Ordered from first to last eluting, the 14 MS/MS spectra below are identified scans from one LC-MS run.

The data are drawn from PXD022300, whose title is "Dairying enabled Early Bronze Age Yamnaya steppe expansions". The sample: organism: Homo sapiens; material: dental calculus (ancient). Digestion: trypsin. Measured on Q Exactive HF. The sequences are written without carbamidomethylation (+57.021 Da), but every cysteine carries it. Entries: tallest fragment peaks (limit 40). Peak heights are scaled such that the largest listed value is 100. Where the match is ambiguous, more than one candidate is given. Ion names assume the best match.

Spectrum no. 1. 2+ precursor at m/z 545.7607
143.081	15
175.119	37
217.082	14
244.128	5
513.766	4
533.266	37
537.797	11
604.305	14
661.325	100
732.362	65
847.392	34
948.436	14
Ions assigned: y(7) (661.325), y(8) (732.362), y(1) (175.119), y(5) (533.266), y(9) (847.392), b(2) (143.081), TD internal (217.082), y(6) (604.305), y(10) (948.436), b(3) (244.128)
Candidates:
- AATDAGASAAER (confident)
PTMs: none
Chemical formula: C42H71N15O19
Calculated mass: 1089.5051 Da

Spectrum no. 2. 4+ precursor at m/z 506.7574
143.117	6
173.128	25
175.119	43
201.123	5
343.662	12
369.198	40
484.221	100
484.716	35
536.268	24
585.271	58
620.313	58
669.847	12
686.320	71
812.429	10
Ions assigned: y(4) (484.221), y(6) (686.320), b(12)²⁺ (620.313), y(5) (585.271), y(1) (175.119), y(3) (369.198), VT-CO internal (173.128), b(10)²⁺ (536.268), y(6)²⁺ (343.662), b(13)²⁺ (669.847), VT internal (201.123)
Candidates:
- KAVEEAAKDEPAVTTDGHR (fairly confident)
PTMs: none
Chemical formula: C84H138N26O32
Calculated mass: 2022.9970 Da

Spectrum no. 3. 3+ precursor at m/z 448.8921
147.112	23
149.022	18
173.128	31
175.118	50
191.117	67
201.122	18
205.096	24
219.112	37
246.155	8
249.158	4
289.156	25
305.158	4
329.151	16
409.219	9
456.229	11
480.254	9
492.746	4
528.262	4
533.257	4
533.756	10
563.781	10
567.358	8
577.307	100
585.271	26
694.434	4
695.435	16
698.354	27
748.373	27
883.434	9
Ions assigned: a(2) (191.117), y(1) (175.118), b(2) (219.112), y(6) (698.354), y(5) (585.271), y(4) (456.229), y(11)²⁺ (563.781), y(8) (883.434), y(9)²⁺ (492.746), y(10)²⁺ (528.262)
Candidates:
- FAAATGQLESHGR (confident)
PTMs: none
Chemical formula: C57H89N19O19
Calculated mass: 1343.6582 Da

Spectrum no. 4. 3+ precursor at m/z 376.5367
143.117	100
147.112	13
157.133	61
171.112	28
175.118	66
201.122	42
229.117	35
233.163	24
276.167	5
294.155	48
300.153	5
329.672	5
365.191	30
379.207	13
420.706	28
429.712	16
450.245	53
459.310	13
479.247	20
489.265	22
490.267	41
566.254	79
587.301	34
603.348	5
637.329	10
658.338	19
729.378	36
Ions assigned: a(2) (143.117), y(1) (175.118), y(4) (450.245), y(5)²⁺ (294.155), VE-CO internal (201.122), y(7) (729.378), VE internal (229.117), y(5) (587.301), y(7)²⁺ (365.191), y(8)-H2O²⁺ (420.706), b(2) (171.112), y(9)²⁺ (479.247), y(6) (658.338), y(8)²⁺ (429.712), y(3) (379.207), y(6)²⁺ (329.672), VEA internal (300.153)
Candidates:
- AVVEAAHAFGR (confident)
PTMs: none
Chemical formula: C50H78N16O14
Calculated mass: 1126.5883 Da

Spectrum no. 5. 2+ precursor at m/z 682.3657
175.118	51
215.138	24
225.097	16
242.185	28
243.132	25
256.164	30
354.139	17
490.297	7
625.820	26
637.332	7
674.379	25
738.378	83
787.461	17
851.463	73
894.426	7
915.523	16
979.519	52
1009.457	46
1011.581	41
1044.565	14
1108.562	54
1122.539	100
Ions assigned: y(6) (738.378), y(7) (851.463), y(9) (1108.562), y(8) (979.519), y(1) (175.118), b(3) (256.164), IE internal (243.132), y(6)-CH4SO (674.379), LT internal (215.138), y(7)-CH4SO (787.461), y(8)-CH4SO (915.523), y(9)-CH4SO (1044.565), y(4) (490.297), y(5) (637.332)
Candidates:
- AAIEQLTM[Oxidation]TTLR (confident)
PTMs: oxidation on M8
Chemical formula: C57H102N16O20S
Calculated mass: 1362.7177 Da

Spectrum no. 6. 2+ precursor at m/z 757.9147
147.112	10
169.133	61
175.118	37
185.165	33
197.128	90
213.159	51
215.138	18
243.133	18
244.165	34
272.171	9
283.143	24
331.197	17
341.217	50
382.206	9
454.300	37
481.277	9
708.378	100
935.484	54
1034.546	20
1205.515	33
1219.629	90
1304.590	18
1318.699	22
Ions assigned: y(13)²⁺ (708.378), y(11) (1219.629), b(2) (197.128), a(2) (169.133), y(8) (935.484), y(2) (244.165), y(12) (1318.699), y(9) (1034.546), IE-CO internal (215.138), IE internal (243.133), y(3) (331.197), y(1) (147.112), b(5) (481.277), PVGQ internal (382.206)
Candidates:
- VPVGQVYQAIESPK (confident)
PTMs: none
Chemical formula: C69H111N17O21
Calculated mass: 1513.8140 Da

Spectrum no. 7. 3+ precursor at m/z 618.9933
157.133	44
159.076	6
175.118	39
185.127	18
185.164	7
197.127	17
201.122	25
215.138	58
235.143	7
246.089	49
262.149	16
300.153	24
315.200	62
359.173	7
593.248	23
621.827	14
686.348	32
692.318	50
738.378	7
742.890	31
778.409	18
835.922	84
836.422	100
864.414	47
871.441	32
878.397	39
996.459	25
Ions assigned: y(15)²⁺ 13C (836.422), y(15)²⁺ (835.922), a(2) (157.133), y(1) (175.118), y(16)²⁺ (871.441), y(12)²⁺ (686.348), y(13)²⁺ (742.890), b(3) (300.153), b(2) (185.127), y(14)²⁺ (778.409), y(11)²⁺ (621.827)
Candidates:
- LADALEANADRLVEAQR (fairly confident)
PTMs: none
Chemical formula: C77H131N25O28
Calculated mass: 1853.9595 Da

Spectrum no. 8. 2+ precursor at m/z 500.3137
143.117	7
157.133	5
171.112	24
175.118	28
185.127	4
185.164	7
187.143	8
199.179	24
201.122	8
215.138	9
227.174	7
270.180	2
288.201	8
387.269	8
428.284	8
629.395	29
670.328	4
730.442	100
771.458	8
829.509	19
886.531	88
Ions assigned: y(6) (730.442), y(8) (886.531), y(5) (629.395), y(1) (175.118), b(2) (171.112), y(7) (829.509), y(3) (387.269), VT internal (201.122), y(2) (288.201), a(2) (143.117), b(3) (270.180)
Candidates:
- IGVTELVLR (confident)
PTMs: none
Chemical formula: C45H82N12O13
Calculated mass: 998.6124 Da

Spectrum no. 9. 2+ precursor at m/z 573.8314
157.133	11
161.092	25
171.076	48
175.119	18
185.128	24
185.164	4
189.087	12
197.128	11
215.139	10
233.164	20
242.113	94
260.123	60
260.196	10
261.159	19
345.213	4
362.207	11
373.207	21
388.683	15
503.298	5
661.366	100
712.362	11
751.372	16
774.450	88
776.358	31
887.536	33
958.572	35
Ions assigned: y(6) (661.366), b(3)-H2O (242.113), y(7) (774.450), b(3) (260.123), b(2)-H2O (171.076), y(9) (958.572), y(8) (887.536), a(2) (161.092), AI internal (185.128), b(4) (373.207), b(2) (189.087), AI-CO internal (157.133), y(2) (260.196), a(4) (345.213)
Candidates:
- TSAILSGAWLK (confident)
PTMs: none
Chemical formula: C53H87N13O15
Calculated mass: 1145.6445 Da

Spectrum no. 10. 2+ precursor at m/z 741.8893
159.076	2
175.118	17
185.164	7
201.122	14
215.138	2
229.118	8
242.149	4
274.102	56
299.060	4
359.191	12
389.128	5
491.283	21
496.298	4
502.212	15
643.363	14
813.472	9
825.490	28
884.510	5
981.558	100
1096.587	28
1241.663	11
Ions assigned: y(9) (981.558), b(3) (274.102), y(10) (1096.587), y(9)²⁺ (491.283), y(1) (175.118), b(5) (502.212), y(5) (643.363), DI-CO internal (201.122), y(7) (813.472), DI internal (229.118), y(8) (884.510), y(4) (496.298), AAV internal (242.149), b(2) (159.076)
Candidates:
- TGDIDPAAVFHLAR (confident)
PTMs: none
Chemical formula: C66H103N19O20
Calculated mass: 1481.7627 Da

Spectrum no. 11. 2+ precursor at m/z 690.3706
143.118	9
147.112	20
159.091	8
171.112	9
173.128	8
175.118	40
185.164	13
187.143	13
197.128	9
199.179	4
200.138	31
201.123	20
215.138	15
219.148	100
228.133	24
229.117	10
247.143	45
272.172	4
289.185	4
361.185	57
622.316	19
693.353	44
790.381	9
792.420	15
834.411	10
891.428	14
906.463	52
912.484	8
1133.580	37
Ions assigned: a(2) (219.148), b(3) (361.185), y(9) (906.463), b(2) (247.143), y(7) (693.353), y(11) (1133.580), y(2)-H2O (200.138), NI internal (228.133), y(1) (147.112), y(2)-NH3 (201.123), y(6) (622.316), y(8) (792.420), VA-CO internal (143.118), VA internal (171.112), y(3) (289.185)
Candidates:
- FVNINVAAFDAAK (confident)
PTMs: none
Chemical formula: C64H98N16O18
Calculated mass: 1378.7245 Da

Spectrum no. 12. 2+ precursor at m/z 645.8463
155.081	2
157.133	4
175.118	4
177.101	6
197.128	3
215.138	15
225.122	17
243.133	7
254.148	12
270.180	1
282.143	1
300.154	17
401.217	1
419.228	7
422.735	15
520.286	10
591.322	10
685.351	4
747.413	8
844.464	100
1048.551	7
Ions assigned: y(8) (844.464), b(3) (300.154), b(2)-H2O (225.122), y(8)²⁺ (422.735), a(2) (215.138), PGV internal (254.148), y(4) (520.286), y(5) (591.322), y(7) (747.413), b(2) (243.133), y(10) (1048.551), y(1) (175.118), PG internal (155.081), b(3)-H2O (282.143), FPGV internal (401.217)
Candidates:
- ELGFPGVAPFTR (confident)
PTMs: none
Chemical formula: C61H91N15O16
Calculated mass: 1289.6768 Da

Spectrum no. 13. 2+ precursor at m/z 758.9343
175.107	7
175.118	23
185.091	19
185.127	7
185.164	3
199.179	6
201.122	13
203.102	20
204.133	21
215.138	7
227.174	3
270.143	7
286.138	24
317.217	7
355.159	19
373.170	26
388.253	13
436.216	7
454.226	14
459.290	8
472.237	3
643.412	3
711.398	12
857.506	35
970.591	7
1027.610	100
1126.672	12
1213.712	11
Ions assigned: y(11) (1027.610), y(9) (857.506), b(4)-H2O (373.170), b(3)-H2O (286.138), y(2) (204.133), b(2) (203.102), b(2)-H2O (185.091), y(4) (388.253), y(12) (1126.672), y(13) (1213.712), y(5) (459.290), y(10) (970.591), a(2) (175.107), y(3) (317.217), AL internal (185.127), y(7) (643.412), b(5)-H2O (472.237)
Candidates:
- TTTSVGLVDALAAIGK (confident)
PTMs: none
Chemical formula: C66H117N17O23
Calculated mass: 1515.8508 Da

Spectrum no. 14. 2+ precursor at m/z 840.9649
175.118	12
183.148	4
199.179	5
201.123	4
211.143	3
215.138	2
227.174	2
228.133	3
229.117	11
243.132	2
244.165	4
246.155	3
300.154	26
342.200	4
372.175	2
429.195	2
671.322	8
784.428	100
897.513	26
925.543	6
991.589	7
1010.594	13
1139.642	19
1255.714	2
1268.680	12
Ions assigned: y(7) (784.428), b(3) (300.154), y(8) (897.513), y(10) (1139.642), y(9) (1010.594), y(11) (1268.680), y(1) (175.118), b(2) (229.117), b(6) (671.322), LL-CO internal (199.179), a(2) (201.123), LP-CO internal (183.148), LP internal (211.143), y(2) (246.155), LL internal (227.174), DALE internal (429.195), LE-CO internal (215.138), LEE internal (372.175), LE internal (243.132)
Candidates:
- LDALEELLPAQIEAR (confident)
PTMs: none
Chemical formula: C74H125N19O25
Calculated mass: 1679.9094 Da